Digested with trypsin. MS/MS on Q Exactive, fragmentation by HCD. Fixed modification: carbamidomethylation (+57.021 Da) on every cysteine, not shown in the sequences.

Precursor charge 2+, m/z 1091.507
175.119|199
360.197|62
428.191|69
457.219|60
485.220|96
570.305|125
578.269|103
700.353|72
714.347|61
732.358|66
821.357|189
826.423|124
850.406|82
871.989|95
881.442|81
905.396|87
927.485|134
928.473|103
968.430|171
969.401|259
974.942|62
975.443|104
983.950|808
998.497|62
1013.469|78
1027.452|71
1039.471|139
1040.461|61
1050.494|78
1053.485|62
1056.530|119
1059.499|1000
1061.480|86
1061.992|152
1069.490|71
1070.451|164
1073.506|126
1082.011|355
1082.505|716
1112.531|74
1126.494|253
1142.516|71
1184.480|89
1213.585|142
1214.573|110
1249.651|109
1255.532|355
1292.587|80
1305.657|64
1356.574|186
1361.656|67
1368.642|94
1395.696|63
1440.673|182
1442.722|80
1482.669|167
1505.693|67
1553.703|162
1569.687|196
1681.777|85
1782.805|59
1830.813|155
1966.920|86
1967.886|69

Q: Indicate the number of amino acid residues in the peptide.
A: The peptide is 21 residues long.

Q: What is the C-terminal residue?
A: Arginine, R.

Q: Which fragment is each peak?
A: 175.119 y1 | 360.197 y3 | 578.269 y5 | 700.353 b7 | 821.357 y8 | 927.485 b9 | 968.430 y9 | 974.942 y19-H2O²⁺ | 975.443 y19-NH3²⁺ | 983.950 y19²⁺ | 1039.471 y10 | 1056.530 b10 | 1082.505 parent-H2O²⁺ | 1126.494 y11 | 1255.532 y12 | 1361.656 b13 | 1368.642 y13 | 1482.669 y14 | 1553.703 y15 | 1681.777 y16 | 1782.805 y17 | 1966.920 y19

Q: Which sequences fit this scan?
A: SKPSTQANLESAFGGESMANR, fairly high